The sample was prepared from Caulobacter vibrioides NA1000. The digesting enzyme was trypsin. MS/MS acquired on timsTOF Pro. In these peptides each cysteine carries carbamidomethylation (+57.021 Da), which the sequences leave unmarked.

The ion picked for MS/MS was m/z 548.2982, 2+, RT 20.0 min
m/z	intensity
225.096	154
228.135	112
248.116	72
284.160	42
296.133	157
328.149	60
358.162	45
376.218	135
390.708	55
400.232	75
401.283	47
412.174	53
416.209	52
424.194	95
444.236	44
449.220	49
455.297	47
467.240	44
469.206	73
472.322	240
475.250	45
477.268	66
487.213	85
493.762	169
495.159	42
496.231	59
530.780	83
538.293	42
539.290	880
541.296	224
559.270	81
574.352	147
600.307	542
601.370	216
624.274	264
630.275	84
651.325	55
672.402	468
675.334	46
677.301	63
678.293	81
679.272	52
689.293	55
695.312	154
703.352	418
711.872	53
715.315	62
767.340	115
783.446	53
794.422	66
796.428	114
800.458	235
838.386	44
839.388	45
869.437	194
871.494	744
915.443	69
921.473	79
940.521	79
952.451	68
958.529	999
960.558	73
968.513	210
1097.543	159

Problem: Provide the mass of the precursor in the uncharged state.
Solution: Subtract 1.00728 from the m/z and multiply the result by 2: 1094.582 Da.

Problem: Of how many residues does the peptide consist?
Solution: It contains 10 residues.

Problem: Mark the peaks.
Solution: 401.283 = y3; 472.322 = y4; 601.370 = y5; 672.402 = y6; 800.458 = y7; 871.494 = y8; 958.529 = y9; 225.096 = b2; 296.133 = b3; 424.194 = b4; 248.116 = b5(2+); 624.274 = b6; 695.312 = b7; 921.473 = b9; 455.297 = y4-NH3; 783.446 = y7-NH3; 940.521 = y9-H2O; 677.301 = b7-H2O; 678.293 = b7-NH3; 539.290 = parent-H2O(2+)

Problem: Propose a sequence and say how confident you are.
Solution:
* HSAQAEAILR (secure, 99%)

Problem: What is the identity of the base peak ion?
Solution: m/z 958.529 corresponds to y9, i.e. the last 9 residues (SAQAEAILR), charge 1+.